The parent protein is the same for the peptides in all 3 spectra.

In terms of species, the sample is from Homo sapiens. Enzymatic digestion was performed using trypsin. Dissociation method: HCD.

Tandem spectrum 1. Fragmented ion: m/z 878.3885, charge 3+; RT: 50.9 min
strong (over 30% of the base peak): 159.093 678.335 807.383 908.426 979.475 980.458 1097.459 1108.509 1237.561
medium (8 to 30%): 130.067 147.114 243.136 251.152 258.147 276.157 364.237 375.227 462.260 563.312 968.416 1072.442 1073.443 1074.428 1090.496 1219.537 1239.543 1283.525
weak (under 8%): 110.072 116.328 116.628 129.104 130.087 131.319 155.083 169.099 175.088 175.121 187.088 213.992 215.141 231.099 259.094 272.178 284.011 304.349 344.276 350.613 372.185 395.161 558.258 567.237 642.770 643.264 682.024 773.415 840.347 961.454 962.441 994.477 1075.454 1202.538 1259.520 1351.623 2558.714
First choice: [Carbamyl]-LHIC[Carbamidomethyl]ASDGAEWLEEATEDTSVEK [90%]
Matched peaks: 110.072: immonium H, 129.104: a1, 130.067: y2-17^2, 130.087: y1-17, 147.114: y1, 159.093: immonium W, 215.141: internal-LE-28, 231.099: internal-TE, 243.136: internal-LE, 251.152: internal-HI, 258.147: y2-18, 259.094: internal-EE, 276.157: y2, 375.227: y3, 462.260: y4, 558.258: internal-EWLE, 563.312: y5, 678.335: y6, 807.383: y7, 908.426: y8, 961.454: y9-18, 962.441: y9-17, 968.416: b9, 979.475: y9, 1090.496: y10-18, 1097.459: b10, 1108.509: y10, 1219.537: y11-18, 1237.561: y11, 1283.525: b11

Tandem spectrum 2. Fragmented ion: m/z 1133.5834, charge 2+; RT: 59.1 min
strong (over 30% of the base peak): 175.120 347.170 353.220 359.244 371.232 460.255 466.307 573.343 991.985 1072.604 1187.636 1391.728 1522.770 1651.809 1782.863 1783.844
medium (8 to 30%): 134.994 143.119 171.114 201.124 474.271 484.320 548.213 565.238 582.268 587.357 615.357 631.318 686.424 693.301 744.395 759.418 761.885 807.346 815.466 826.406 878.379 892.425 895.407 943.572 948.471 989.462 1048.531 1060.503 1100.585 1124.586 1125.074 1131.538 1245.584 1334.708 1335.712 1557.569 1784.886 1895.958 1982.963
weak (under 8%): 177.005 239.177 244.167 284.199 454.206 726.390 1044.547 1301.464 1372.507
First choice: AVISLMEMGFDEKEVIDALR [99%]
Matched peaks: 143.119: a2, 171.114: b2, 175.120: y1, 201.124: internal-IS, 284.199: b3, 353.220: b4-18, 359.244: y3, 371.232: b4, 466.307: b5-18, 474.271: y4, 484.320: b5, 587.357: y5, 615.357: b6, 686.424: y6, 726.390: b7-18, 744.395: b7, 761.885: y13^2, 815.466: y7, 826.406: y14^2, 943.572: y8, 948.471: y16^2, 991.985: y17^2, 1048.531: y18^2, 1072.604: y9, 1124.586: p-18^2, 1125.074: p-17^2, 1187.636: y10, 1334.708: y11, 1335.712: y11 M+1, 1391.728: y12, 1522.770: y13, 1651.809: y14, 1782.863: y15, 1895.958: y16, 1982.963: y17

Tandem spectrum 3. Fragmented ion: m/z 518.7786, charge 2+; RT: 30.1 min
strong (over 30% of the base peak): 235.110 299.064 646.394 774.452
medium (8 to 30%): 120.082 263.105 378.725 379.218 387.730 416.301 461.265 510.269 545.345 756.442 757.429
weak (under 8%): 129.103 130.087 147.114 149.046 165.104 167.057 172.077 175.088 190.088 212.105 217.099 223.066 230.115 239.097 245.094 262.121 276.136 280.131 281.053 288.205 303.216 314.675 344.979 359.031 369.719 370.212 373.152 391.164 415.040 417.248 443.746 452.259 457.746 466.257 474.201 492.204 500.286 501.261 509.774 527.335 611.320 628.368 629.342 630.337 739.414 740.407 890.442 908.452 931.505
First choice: DFQTELRK [99%]
Matched peaks: 120.082: immonium F, 129.103: y1-18, 130.087: y1-17, 147.114: y1, 212.105: internal-QT-18, 230.115: internal-QT, 235.110: a2, 245.094: b2-18, 263.105: b2, 276.136: internal-FQ, 303.216: y2, 373.152: b3-18, 378.725: y6-18^2, 379.218: y6-17^2, 387.730: y6^2, 391.164: b3, 416.301: y3, 452.259: y7-18^2, 461.265: y7^2, 474.201: b4-18, 500.286: internal-TELR, 509.774: p-18^2, 510.269: p-17^2, 527.335: y4-18, 545.345: y4, 646.394: y5, 756.442: y6-18, 757.429: y6-17, 774.452: y6, 890.442: b7

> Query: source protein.
Ubiquitin-associated domain-containing protein 1 (UBAC1, Q9BSL1).

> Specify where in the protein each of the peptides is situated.
LHICASDGAEWLEEATEDTSVEK (16-38), DFQTELRK (147-154), AVISLMEMGFDEKEVIDALR (293-312).

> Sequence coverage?
51 out of 405 residues (13%).